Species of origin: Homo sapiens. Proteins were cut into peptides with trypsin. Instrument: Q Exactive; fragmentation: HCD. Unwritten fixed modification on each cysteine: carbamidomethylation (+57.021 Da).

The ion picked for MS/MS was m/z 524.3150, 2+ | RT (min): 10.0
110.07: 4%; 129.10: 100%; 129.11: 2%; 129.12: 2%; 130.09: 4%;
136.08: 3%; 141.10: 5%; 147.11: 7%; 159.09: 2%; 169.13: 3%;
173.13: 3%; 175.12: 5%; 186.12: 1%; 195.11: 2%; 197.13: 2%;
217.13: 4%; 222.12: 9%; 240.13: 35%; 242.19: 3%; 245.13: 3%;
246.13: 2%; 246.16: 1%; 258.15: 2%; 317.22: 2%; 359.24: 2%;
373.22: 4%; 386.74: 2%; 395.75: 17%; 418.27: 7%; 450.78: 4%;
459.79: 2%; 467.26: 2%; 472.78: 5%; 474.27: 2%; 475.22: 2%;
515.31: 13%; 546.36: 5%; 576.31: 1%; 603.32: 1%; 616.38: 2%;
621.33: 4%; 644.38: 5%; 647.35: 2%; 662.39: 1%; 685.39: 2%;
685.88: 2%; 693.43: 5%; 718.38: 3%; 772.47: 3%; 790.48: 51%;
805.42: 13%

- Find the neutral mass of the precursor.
  1046.615 Da = 2 × (m/z − 1.00728).

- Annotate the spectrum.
  147.11 y(1) +K
317.22 y(3) +GL
418.27 y(4) +T
546.36 y(5) +K
693.43 y(6) +F
790.48 y(7) +P
395.75 y(7)++
459.79 y(8)++ +K
258.15 b(2) +EK
129.10 y(1)-H2O
130.09 y(1)-NH3
242.19 y(2)-H2O
772.47 y(7)-H2O
386.74 y(7)-H2O++
240.13 b(2)-H2O
515.31 parent-H2O++
217.13 internal-PF-CO
245.13 internal-PF
373.22 internal-KPF
474.27 internal-PFKT
644.38 internal-PFKTGL

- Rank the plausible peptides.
  EKPFKTGLK
Estimated probability: 99%

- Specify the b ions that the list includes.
  b2.

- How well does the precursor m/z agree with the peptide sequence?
  Calc. m/z 524.3135, error +2.9 ppm.

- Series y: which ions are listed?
  y1, y3, y4, y5, y6, y7 and y8.